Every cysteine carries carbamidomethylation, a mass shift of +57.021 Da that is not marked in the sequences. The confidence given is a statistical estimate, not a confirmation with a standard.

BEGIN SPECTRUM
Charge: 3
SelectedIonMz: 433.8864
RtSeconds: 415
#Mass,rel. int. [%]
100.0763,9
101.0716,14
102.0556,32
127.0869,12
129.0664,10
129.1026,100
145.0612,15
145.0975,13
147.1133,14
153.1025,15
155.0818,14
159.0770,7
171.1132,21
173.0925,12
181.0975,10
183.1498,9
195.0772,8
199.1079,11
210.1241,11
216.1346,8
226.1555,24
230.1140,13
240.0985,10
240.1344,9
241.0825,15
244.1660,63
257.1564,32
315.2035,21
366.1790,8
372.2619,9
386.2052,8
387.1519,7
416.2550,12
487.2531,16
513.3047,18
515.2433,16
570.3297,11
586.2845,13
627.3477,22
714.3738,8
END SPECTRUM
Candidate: KQEEASGGPTAPK
Certainty: 90%
Other candidates: none found
Mods: none
Monoisotopic mass: 1298.6466 Da
Explained intensity: 60%
Bonds covered: 10 of 12
Protein: Vasodilator-stimulated phosphoprotein (VASP, P50552)
Protein positions: 240-252
Species: Homo sapiens
Observed mass: 1298.637 Da
Order taken from the database: K1-E3
Annotation: 147.11 is y1, 244.17 is y2, 315.20 is y3, 416.26 is y4, 513.30 is y5, 570.33 is y6, 627.35 is y7, 714.37 is y8, 386.21 is b3, 515.24 is b4, 586.28 is b5, 129.10 is y1-H2O, 226.16 is y2-H2O, 240.13 is b2-NH3, 487.25 is a4, 387.15 is internal QEE, 101.07 is Q immonium, 102.06 is E immonium

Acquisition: Species: Homo sapiens. Sample conditions: strain: HEK293; material: immunoprecipitated Myc-VASP gel band; genotype: overexpression of Myc-tagged human VASP; treatment: MG-132; dose: 10 µM; time: 1 h; extract: Myc immunoprecipitation. Proteins were cut into peptides with trypsin. MS instrument: Q Exactive HF | fragmentation: HCD.